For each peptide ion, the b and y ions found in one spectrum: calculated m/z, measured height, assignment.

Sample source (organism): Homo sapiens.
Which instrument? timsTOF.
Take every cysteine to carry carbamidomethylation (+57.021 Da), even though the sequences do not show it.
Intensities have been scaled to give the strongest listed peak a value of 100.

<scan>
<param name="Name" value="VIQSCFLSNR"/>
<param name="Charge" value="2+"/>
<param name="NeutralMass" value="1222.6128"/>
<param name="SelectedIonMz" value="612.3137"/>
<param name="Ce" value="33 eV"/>
<peak_mz>376.194 489.278 636.346 796.377 883.409 1011.468</peak_mz>
<height>50 15 100 36 63 35</height>
<assignment>"y3" "y4" "y5" "y6" "y7" "y8"</assignment>
</scan>

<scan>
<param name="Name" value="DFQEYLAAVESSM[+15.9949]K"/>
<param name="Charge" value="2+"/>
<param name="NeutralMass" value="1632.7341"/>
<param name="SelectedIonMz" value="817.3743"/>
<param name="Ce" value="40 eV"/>
<peak_mz>391.161 597.255 696.323 767.360 1037.494 1114.545 1166.536</peak_mz>
<height>72 100 57 80 67 39 31</height>
<assignment>"b3" "y5" "y6" "y7" "b9" "y10" "b10"</assignment>
</scan>

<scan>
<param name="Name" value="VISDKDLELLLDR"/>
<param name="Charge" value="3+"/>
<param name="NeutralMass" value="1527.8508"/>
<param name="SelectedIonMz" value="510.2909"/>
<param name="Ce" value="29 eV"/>
<peak_mz>213.160 403.230 415.219 516.314 629.398 658.341 658.856 715.398 758.441 771.425 871.525 900.467 986.552 1013.551</peak_mz>
<height>97 38 21 43 42 89 60 82 71 21 100 38 65 9</height>
<assignment>"b2" "y3" "b4" "y4" "y5" "b6" "y11^2+" "y12^2+" "y6" "b7" "y7" "b8" "y8" "b9"</assignment>
</scan>

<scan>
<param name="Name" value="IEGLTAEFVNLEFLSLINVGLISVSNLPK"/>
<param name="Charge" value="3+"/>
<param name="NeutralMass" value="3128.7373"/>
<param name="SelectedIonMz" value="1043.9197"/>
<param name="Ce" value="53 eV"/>
<peak_mz>243.134 244.166 300.155 357.250 413.239 471.293 514.287 558.325 585.324 657.393 714.367 744.425 857.509 861.435 960.504 970.593 1027.615 1028.606 1074.547 1126.683 1187.631 1240.726 1316.673 1353.810 1466.894 1663.858</peak_mz>
<height>47 85 68 100 36 58 55 42 46 66 50 87 33 55 79 15 21 84 35 48 27 27 22 26 18 7</height>
<assignment>"b2" "y2" "b3" "y3" "b4" "y4" "b5" "y5" "b6" "y6" "b7" "y7" "y8" "b8" "b9" "y9" "y10" "y19^2+" "b10" "y11" "b11" "y12" "b12" "y13" "y14" "b15"</assignment>
</scan>

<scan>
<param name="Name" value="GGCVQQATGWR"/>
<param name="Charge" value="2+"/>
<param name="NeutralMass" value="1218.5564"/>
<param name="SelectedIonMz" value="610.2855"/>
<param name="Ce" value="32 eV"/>
<peak_mz>275.081 361.198 418.220 502.208 519.267 590.305 630.266 701.304 718.363 802.351 846.422 945.490 1105.521</peak_mz>
<height>51 25 12 61 40 100 33 24 34 17 72 30 50</height>
<assignment>"b3" "y2" "y3" "b5" "y4" "y5" "b6" "b7" "y6" "b8" "y7" "y8" "y9"</assignment>
</scan>